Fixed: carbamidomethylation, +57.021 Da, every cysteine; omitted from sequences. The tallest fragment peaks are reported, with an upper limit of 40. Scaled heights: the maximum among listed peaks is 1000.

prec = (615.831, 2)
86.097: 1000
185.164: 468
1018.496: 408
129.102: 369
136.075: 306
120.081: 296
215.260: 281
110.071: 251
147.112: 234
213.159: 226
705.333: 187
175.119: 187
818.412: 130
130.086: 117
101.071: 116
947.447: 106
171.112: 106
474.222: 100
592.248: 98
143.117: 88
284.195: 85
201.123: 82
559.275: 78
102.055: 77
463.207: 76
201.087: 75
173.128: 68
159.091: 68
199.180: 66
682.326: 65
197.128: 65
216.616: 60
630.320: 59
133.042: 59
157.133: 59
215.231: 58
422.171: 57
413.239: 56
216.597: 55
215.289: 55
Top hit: no reliable match

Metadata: The protein sample was treated with trypsin for digestion. Fragmentation: HCD; instrument: Q Exactive HF-X.